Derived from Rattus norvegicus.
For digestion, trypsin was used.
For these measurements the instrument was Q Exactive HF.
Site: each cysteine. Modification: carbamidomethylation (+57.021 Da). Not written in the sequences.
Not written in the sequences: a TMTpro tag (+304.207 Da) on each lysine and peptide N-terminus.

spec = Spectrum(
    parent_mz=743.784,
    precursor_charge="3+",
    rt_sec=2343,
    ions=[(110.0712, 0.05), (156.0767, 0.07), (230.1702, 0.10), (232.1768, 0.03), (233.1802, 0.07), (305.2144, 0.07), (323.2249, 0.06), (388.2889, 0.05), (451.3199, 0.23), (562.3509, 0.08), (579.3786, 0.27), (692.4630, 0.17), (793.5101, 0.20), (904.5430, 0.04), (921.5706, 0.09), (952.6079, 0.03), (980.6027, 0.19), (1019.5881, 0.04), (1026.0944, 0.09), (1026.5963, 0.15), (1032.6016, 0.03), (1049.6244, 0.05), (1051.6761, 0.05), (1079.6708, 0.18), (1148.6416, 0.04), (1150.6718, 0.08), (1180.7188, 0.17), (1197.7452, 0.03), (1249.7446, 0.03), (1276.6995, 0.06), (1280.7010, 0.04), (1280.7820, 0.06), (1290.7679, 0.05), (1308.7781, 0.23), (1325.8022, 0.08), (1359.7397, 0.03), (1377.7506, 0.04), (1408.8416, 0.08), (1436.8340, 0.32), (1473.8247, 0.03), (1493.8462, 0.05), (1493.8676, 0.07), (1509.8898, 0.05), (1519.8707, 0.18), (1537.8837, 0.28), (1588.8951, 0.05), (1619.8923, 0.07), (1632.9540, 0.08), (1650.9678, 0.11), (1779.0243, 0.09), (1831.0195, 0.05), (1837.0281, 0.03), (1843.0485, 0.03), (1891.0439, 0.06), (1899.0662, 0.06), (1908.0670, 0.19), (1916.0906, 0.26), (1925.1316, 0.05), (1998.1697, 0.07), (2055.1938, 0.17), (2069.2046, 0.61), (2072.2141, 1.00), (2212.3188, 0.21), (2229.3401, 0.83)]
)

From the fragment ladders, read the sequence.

Precursor: m/z 743.784; charge: 3+; neutral mass: 2228.330 Da.

Beginning at water plus a proton (19.018), read the y ions from the C-terminus:
y1 451.3199: +432.3021 = K(+304.21)
y2 579.3786: +128.0587 = Q
y3 692.4630: +113.0844 = L/I
y4 793.5101: +101.0471 = T
y5 921.5706: +128.0605 = Q
y6 1049.6244: +128.0538 = Q
y7 1150.6718: +101.0474 = T
y8 1249.7446: +99.0728 = V
From the last y ion to the intact peptide (MH+): 979.59 = unidentified residues

b ions in order from the N-terminus, measured from a proton (1.007):
b ion 980.6027: +979.5954 = unidentified residues
b ion 1079.6708: +99.0681 = V
b ion 1180.7188: +101.0480 = T
b ion 1308.7781: +128.0593 = Q
b ion 1436.8340: +128.0559 = Q
b ion 1537.8837: +101.0497 = T
b ion 1650.9678: +113.0841 = L/I
b ion 1779.0243: +128.0565 = Q
Last b ion to MH+ minus water: 432.30 = K(+304.21)

So far the sequence reads [gap 979.5954]VTQQTLQK, with masses in place of the unread parts. Leu and Ile weigh the same, so both are written L.

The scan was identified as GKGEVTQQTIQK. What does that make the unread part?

[+304.2071]-GK[+304.2071]GE accounts for the 979.5954 gap (calc. 979.595).
Calculated mass 2228.331 Da; observed 2228.330 Da.

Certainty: 99%
Fragment annotation: 305.2144: whole tag | 451.3199: y1 | 562.3509: y2-NH3 | 579.3786: y2 | 692.4630: y3 | 793.5101: y4 | 904.5430: y5-NH3 | 921.5706: y5 | 952.6079: a4 | 980.6027: b4 | 1032.6016: y6-NH3 | 1049.6244: y6 | 1051.6761: a5 | 1079.6708: b5 | 1150.6718: y7 | 1180.7188: b6 | 1249.7446: y8 | 1280.7820: a7 | 1290.7679: b7-H2O | 1308.7781: b7 | 1408.8416: a8 | 1436.8340: b8 | 1509.8898: a9 | 1519.8707: b9-H2O | 1537.8837: b9 | 1632.9540: b10-H2O | 1650.9678: b10 | 1779.0243: b11 | 2229.3401: p